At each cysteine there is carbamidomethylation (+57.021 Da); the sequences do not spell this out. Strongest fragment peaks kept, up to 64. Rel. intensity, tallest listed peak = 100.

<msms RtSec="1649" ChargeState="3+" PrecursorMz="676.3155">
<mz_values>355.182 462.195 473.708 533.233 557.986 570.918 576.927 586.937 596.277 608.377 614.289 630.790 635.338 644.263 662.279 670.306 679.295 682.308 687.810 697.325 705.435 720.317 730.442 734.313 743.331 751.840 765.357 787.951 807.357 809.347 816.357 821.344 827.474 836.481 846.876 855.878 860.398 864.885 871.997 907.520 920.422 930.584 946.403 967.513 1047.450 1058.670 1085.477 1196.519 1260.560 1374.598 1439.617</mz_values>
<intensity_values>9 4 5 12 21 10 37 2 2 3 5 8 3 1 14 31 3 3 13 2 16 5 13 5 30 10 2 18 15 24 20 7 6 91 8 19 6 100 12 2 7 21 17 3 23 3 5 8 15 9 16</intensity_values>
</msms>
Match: QGLPEQNGK(fo)THFEAGDDR
Assignment confidence: strong
PTMs: formylation on K9
Monoisotopic mass: 2025.9140 Da
Explained intensity: 57%
Bond coverage: 11 of 17
Measured neutral mass: 2025.925 Da
Fragment matches:
- y4, 462.195
- y8++, 473.708
- y5, 533.233
- y15+++, 576.927
- y11++, 630.790
- y6-H2O, 644.263
- y6, 662.279
- parent-H2O+++, 670.306
- y12-NH3++, 679.295
- y12++, 687.810
- y13-NH3++, 743.331
- y13++, 751.840
- b8-NH3, 807.357
- y7, 809.347
- y14++, 816.357
- y15-H2O++, 855.878
- b16-H2O++, 860.398
- y15++, 864.885
- y8, 946.403
- y9, 1047.450
- y11, 1260.560
- y12, 1374.598

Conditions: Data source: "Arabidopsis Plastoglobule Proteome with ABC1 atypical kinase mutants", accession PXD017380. Organism of origin: Arabidopsis thaliana. The sample: strain: Col-0; time: 2.5 weeks growth; medium: soil, 16 hour photoperiod. Proteins were proteolysed with trypsin. The experiment used Q Exactive as its mass spectrometer.